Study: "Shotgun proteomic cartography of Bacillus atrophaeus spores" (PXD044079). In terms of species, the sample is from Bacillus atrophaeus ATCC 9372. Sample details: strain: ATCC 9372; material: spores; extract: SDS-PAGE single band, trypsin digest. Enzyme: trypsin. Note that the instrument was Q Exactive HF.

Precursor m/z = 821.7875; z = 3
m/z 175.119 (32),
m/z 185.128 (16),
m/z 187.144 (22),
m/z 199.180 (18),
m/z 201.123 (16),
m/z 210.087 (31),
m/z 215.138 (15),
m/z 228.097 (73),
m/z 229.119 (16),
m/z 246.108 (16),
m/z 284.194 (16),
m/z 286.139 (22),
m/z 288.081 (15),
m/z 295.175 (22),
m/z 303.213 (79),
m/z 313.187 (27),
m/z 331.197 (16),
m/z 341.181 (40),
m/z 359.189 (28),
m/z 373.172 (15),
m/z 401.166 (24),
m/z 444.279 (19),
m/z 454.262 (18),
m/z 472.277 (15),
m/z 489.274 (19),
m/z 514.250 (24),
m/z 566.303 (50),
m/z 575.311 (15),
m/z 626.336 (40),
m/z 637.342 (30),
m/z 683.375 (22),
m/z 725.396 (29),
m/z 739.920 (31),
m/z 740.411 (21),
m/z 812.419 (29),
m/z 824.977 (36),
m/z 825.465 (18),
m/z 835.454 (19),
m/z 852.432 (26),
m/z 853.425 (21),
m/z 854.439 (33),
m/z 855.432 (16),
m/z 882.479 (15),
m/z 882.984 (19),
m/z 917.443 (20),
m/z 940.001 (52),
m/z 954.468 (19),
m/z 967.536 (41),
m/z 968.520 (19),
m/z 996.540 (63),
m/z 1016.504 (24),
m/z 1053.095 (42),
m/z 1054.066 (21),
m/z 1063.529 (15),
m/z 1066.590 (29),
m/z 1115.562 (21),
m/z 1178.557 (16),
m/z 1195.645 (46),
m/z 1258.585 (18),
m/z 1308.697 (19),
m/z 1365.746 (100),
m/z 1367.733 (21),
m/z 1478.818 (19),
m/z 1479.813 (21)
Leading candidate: GSTILLDDGLIGLEVLEVHADKR
Assignment confidence: confident
Could also be: none close
Modifications: none; Elemental formula: C108H183N29O36; Theoretical neutral mass: 2462.3381 Da; Explained intensity: 65%; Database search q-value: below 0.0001
Marked peaks:
- y1, 175.119
- internal-TI-CO, 187.144
- internal-LD-CO, 201.123
- internal-TI, 215.138
- b3-H2O, 228.097
- internal-LD, 229.119
- b3, 246.108
- internal-GLI, 284.194
- internal-DGL, 286.139
- internal-DDG, 288.081
- y2, 303.213
- a4, 331.197
- b4-H2O, 341.181
- b4, 359.189
- internal-LDDG, 401.166
- a5, 444.279
- b5-H2O, 454.262
- b5, 472.277
- y4, 489.274
- y5, 626.336
- y12(2+), 683.375
- y6, 725.396
- y13(2+), 739.920
- y15(2+), 824.977
- y7, 854.439
- y16(2+), 882.479
- y16(2+) M+1, 882.984
- y17(2+), 940.001
- y8, 967.536
- y18(2+), 996.540
- y19(2+), 1053.095
- y9, 1066.590
- y10, 1195.645
- y12, 1365.746
- y13, 1478.818
- y13 M+1, 1479.813